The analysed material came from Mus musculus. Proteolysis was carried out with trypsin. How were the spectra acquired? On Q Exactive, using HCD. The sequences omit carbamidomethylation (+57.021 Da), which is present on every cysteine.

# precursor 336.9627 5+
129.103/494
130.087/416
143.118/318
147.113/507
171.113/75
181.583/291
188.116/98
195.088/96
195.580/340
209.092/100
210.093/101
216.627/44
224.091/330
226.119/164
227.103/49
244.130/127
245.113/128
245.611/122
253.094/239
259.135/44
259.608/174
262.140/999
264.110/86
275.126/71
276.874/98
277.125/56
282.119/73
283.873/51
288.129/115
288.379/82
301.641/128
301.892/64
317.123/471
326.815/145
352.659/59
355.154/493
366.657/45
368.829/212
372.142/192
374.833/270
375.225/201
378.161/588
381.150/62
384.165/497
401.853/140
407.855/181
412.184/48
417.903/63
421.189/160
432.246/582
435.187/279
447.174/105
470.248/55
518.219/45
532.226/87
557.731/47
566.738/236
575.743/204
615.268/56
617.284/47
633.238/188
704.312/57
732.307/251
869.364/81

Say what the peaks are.
mz,ion
129.10,y1-18
130.09,y1-17
143.12,int. GL-28
147.11,y1
171.11,int. GL
188.12,y3^2
195.09,int. HG
195.58,b3^2
216.63,y4^2
224.09,b4^2
244.13,y2-18
245.11,y2-17
253.09,b2
259.14,y13^5
259.61,b5^2
262.14,y2
264.11,int. HGS-18
275.13,int. HH
282.12,int. HGS
317.12,b6^2
355.15,b10^3
366.66,b7^2
372.14,b3-18
375.23,y3
381.15,int. DHGA
384.17,b11^3
432.25,y4
435.19,b8^2
447.17,b4
532.23,b10^2
566.74,b11-18^2
575.74,b11^2
633.24,b6
704.31,a7
732.31,b7
869.36,b8

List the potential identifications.
- HDHGADVHHGSVGLDK, almost certain